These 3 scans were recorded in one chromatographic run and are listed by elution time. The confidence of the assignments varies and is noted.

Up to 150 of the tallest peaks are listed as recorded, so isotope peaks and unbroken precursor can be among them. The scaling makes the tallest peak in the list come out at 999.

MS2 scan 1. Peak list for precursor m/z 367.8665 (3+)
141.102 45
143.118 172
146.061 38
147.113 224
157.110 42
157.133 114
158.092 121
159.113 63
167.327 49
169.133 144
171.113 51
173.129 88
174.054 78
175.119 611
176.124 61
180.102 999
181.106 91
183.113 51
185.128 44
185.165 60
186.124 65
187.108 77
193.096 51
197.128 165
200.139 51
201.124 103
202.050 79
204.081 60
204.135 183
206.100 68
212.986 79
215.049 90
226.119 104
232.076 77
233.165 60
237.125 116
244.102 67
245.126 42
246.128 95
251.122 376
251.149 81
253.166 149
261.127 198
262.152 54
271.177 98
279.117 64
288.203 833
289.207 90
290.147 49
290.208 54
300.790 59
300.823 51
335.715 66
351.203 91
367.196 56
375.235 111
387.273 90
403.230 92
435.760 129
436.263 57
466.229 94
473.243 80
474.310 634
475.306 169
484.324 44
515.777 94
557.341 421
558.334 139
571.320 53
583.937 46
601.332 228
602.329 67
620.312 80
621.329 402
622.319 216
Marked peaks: 175.119 y1 | 601.332 y5 | 435.760 y7^2+ | 158.092 y1-17 | 375.235 y3 | 515.777 y8^2+ | 232.076 b2 | 176.124 y1 iso1 | 204.081 a2 | 436.263 y7^2+ iso1 | 262.152 y2 | 245.126 y2-17 | 157.110 y1-18
Candidate sequences:
1. AC[Carbamidomethyl]IRPEISR - 90%
Cleavages seen: 6 of 8 | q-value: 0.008 | Organism: Rattus norvegicus | Measured neutral mass: 1100.578 Da

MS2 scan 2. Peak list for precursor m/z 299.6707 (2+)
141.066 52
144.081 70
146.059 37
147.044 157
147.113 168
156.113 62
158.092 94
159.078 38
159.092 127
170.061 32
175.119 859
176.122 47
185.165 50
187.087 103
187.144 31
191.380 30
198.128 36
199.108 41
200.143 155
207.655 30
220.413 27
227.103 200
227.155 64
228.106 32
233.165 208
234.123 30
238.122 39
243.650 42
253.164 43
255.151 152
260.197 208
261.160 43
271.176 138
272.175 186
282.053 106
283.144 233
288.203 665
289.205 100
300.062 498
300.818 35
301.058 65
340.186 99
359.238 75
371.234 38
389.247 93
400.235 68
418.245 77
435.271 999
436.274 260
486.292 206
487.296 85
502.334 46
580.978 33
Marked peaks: nothing assigned
Candidate sequences: unassigned
Measured neutral mass: 597.327 Da

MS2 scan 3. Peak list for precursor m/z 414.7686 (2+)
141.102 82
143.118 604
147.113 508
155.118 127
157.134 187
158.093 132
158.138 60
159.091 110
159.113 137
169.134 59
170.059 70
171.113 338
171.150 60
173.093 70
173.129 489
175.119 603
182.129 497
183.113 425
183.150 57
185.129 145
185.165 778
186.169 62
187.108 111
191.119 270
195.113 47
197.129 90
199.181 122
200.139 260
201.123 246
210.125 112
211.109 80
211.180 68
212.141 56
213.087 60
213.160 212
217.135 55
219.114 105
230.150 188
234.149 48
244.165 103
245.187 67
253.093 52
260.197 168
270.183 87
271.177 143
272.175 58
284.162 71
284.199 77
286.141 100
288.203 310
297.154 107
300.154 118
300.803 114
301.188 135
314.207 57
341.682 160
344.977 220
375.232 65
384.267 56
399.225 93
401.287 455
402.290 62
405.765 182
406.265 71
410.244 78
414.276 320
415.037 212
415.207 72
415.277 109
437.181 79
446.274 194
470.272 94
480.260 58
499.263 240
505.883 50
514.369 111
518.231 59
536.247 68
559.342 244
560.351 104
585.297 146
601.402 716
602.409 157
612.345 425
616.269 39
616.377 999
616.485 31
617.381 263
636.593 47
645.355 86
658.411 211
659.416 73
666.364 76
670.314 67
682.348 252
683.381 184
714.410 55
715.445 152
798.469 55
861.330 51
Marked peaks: 616.377 y6 | 185.165 a2 | 175.119 y1 | 288.203 y2 | 617.381 y6 iso1 | 213.160 b2 | 446.274 y4 | 405.765 prec-18^2+ | 715.445 y7 | 271.177 y2-17 | 158.093 y1-17 | 270.183 b3 | 406.265 prec-18^2+ iso1 | 375.232 y3 | 186.169 a2 iso1
Candidate sequences:
1. LVGLASLR - 90%
Cleavages seen: 7 of 7 | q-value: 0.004 | Organism: Rattus norvegicus | Measured neutral mass: 827.523 Da

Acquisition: The origin of the sample is Rattus norvegicus. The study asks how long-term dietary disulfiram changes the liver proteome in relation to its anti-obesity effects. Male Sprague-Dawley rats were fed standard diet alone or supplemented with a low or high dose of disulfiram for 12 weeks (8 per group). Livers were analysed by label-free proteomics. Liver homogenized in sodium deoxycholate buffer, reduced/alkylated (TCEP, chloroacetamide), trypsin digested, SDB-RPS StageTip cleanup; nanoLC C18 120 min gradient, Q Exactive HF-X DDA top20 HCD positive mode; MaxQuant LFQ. Sample details: strain: Sprague-Dawley; material: liver; treatment: disulfiram; dose: 100 mg/kg body weight; medium: standard diet; time: 12 weeks. The protease used was trypsin. Fragmentation mode: HCD.